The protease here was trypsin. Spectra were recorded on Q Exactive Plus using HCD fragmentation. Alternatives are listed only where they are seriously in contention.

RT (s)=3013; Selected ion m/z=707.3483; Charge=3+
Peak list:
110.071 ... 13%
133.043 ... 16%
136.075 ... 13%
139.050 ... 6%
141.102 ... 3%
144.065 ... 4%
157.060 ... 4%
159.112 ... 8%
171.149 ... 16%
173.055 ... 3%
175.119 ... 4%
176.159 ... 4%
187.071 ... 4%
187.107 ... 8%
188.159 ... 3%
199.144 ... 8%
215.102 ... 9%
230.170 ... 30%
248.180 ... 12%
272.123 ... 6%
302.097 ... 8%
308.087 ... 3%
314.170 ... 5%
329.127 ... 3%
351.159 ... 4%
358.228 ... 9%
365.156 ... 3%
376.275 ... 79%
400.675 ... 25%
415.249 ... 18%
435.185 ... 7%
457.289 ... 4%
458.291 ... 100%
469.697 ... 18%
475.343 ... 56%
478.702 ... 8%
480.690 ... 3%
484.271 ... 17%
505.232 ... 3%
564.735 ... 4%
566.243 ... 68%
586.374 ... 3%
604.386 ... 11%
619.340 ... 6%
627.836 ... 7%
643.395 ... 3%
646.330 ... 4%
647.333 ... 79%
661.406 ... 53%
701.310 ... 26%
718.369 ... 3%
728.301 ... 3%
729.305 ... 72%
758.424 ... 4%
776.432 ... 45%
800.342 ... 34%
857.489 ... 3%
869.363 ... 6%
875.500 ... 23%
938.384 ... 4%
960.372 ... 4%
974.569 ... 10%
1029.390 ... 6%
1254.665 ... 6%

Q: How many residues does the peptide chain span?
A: 15 residues long.

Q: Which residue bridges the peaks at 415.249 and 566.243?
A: The distance between the peaks is 150.994, which fits the residue mass of cysteine (C) with trioxidation, 150.994.

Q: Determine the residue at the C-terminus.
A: K (lysine).

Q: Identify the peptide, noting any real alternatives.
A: {"[+229.1629]-QGC[+47.9847]YAC[+57.0215]SVVVDGEVK[+229.1629]": "90%"}

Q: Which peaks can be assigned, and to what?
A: 133.043 -> imm(C(cam)), 136.075 -> imm(Y), 159.112 -> int SV-28, 171.149 -> int VV-28, 173.055 -> int DG, 187.071 -> int GE, 187.107 -> int SV, 199.144 -> int VV, 215.102 -> int VD, 230.170 -> tag ion, 272.123 -> int VDG, 302.097 -> int DGE, 314.170 -> int VVD, 358.228 -> b1, 376.275 -> y1, 415.249 -> b2, 475.343 -> y2, 566.243 -> b3, 586.374 -> y3-18, 604.386 -> y3, 643.395 -> y4-18, 661.406 -> y4, 701.310 -> a4, 729.305 -> b4, 758.424 -> y5-18, 776.432 -> y5, 800.342 -> b5, 857.489 -> y6-18, 875.500 -> y6, 960.372 -> b6, 974.569 -> y7, 1029.390 -> b7-18